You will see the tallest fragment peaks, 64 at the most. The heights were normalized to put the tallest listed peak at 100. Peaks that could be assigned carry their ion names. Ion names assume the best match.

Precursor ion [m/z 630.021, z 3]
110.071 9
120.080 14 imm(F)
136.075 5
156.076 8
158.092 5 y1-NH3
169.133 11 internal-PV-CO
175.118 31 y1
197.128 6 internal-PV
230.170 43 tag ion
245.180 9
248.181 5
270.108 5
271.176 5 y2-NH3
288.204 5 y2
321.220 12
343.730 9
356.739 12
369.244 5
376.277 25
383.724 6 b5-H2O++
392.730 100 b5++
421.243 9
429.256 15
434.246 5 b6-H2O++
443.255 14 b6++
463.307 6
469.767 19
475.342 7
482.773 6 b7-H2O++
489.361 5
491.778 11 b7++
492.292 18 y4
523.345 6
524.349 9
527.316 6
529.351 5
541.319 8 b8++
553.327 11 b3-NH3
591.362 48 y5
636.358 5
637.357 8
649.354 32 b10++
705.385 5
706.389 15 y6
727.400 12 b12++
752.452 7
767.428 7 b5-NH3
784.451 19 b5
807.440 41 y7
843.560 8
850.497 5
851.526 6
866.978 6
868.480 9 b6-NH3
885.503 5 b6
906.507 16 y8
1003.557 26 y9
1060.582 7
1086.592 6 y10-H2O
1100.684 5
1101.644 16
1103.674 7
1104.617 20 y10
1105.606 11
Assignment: (tmt)-RPSVDTPVTDVGFLR
Certainty: 0.99
Mods: a TMT 6/10/11-plex tag on the N-terminus; Formula: C81[13C]4H139N22[15N]O25; Matched intensity: 66%; Cleavages seen: 10 of 14; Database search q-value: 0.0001; Protein match: Brain-enriched guanylate kinase-associated protein (Begain, Q68EF6); Protein positions: 244-258; Protein's organism: Mus musculus; Residues the ladder does not order: R1-D5

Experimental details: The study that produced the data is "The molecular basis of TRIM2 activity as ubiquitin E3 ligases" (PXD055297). Species listed for the study: Homo sapiens and Mus musculus. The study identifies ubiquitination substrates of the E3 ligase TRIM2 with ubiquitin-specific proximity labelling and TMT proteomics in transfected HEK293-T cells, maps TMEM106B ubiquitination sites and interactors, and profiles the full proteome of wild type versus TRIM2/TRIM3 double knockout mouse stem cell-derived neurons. Recorded for this sample: method: TMT isobaric labelling, high pH reversed-phase fractionation, nanoLC-MS/MS DDA; fraction: fraction 11. Digestion of the proteins employed trypsin. Precursor fragmentation: HCD.